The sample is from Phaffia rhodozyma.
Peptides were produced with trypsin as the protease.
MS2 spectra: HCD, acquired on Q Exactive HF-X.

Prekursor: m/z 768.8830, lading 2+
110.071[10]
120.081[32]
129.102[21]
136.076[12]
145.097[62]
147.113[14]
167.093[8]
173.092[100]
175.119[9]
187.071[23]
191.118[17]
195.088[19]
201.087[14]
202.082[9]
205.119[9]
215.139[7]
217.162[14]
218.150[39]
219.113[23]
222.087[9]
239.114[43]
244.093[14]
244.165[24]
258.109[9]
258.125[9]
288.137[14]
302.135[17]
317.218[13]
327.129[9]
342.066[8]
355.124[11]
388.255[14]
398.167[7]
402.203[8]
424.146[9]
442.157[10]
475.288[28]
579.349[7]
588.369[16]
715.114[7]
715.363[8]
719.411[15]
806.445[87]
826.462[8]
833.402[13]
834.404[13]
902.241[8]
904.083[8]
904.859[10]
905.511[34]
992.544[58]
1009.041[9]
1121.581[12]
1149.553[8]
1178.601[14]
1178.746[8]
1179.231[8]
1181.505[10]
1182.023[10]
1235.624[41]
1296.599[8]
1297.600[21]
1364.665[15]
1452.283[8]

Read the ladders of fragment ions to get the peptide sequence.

The precursor sits at m/z 768.8830 with charge 2+, so the neutral mass is 1535.751 Da.

y fragments, read from the C-terminus, starting with one water and one proton (19.018):
y1 147.113: +128.095 = K
y2 218.150: +71.037 = A
y3 317.218: +99.068 = V
y4 388.255: +71.037 = A
y5 475.288: +87.033 = S
y6 588.369: +113.081 = L/I
y7 719.411: +131.042 = M
y8 806.445: +87.034 = S
y9 905.511: +99.066 = V
y10 992.544: +87.033 = S
y11 1121.581: +129.037 = E
y12 1178.601: +57.020 = G
y13 1235.624: +57.023 = G
y14 1364.665: +129.041 = E
Whole peptide (MH+) minus the last y ion: 172.09 = a gap that fits A + T (order open)

From a start of one proton (1.007), the b ions read from the N-terminal end:
b2 173.092: +172.085 = a gap that fits A + T (order open)
b3 302.135: +129.043 = E

So far the sequence reads <172.085>EGGESVSMLSAVAK, with masses in place of the unread parts. L = Leu or Ile.

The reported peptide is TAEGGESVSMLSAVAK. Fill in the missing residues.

172.085 Da is TA, whose residues add up to 172.085.
Calculated mass 1535.750 Da; observed 1535.751 Da.

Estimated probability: 99%
Fragment ions: 129.102 is y1-H2O | 145.097 is a2 | 147.113 is y1 | 173.092 is b2 | 187.071 is int. EG | 201.087 is int. AE | 218.150 is y2 | 244.093 is int. EGG | 258.109 is int. AEG | 302.135 is b3 | 317.218 is y3 | 388.255 is y4 | 398.167 is b5-H2O | 475.288 is y5 | 588.369 is y6 | 719.411 is y7 | 806.445 is y8 | 905.511 is y9 | 992.544 is y10 | 1121.581 is y11 | 1178.601 is y12 | 1235.624 is y13 | 1364.665 is y14